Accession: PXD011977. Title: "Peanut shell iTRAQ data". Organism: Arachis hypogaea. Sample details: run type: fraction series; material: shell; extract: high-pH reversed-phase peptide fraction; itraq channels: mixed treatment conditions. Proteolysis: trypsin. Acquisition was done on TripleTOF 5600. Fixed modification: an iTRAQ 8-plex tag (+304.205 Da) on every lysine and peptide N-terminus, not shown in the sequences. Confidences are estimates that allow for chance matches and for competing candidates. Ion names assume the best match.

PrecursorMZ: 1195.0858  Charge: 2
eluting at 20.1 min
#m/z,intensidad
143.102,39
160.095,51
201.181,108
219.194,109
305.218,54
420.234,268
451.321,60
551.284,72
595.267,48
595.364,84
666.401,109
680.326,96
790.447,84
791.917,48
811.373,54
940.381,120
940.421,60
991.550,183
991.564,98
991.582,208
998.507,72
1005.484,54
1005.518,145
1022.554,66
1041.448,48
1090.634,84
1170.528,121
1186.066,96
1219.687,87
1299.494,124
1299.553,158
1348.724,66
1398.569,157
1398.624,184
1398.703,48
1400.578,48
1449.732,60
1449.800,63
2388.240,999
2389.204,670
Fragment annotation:
420.234 b1
1398.624 b9
1299.553 b8
666.401 y4
991.564 y7
680.326 b3
1186.066 parent-H2O²⁺
1219.687 y9
595.364 y3
1090.634 y8
551.284 b2
1348.724 y10
1449.800 y11
940.421 b5
451.321 y1
811.373 b4
1041.448 b6
Candidate peptides:
#1 DMEMETEEVPVEASGK (99%)
Elemental formula: C86[13C]14H165N23[15N]2O37S2
Share of listed intensity explained: 32%
Backbone bonds with an ion: 12 of 15
Observed mass: 2388.157 Da
Order taken from the database: P10-E12, S14-G15